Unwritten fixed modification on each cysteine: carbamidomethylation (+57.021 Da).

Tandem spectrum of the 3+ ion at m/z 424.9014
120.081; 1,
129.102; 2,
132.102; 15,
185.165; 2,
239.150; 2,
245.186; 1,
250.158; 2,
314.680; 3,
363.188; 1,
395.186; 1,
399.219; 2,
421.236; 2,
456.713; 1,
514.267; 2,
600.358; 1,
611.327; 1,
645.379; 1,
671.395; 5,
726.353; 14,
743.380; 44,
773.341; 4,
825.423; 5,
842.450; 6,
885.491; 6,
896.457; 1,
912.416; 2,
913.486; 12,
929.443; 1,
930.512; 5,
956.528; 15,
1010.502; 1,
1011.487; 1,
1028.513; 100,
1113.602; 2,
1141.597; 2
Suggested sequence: VRSREDVADLL - 99%
Chemical formula: C53H93N17O19
Precursor error: -0.8 ppm
Matched intensity: 83%
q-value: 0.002
Precursor neutral mass: 1271.682 Da
Fragment assignments:
1028.513  b9
743.380  b6
132.102  y1
726.353  b6-NH3
913.486  b8
885.491  a8
842.450  b7
825.423  b7-NH3
314.680  b5++
239.150  b2-NH3
250.158  b4++
1141.597  b10
1113.602  a10
120.081  b2-NH3++
1010.502  b9-H2O
896.457  b8-NH3
1011.487  b9-NH3
245.186  y2
363.188  b6-H2O++
611.327  b5-NH3

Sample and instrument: Sample: Caenorhabditis elegans. The sample: strain: syp-4::ha(ie29); gfp::cosa-1(meIs8); genotype: HA-tagged SYP-4, GFP-tagged COSA-1; material: meiotic nuclei from germline; time: young adult (48 hours after L1); medium: peptone-enriched nematode growth medium with E. coli OP50; treatment: bait: anti-HA antibody (SYP-4::HA); extract: anti-HA immunoprecipitation, in-gel digestion. The protease used was chymotrypsin.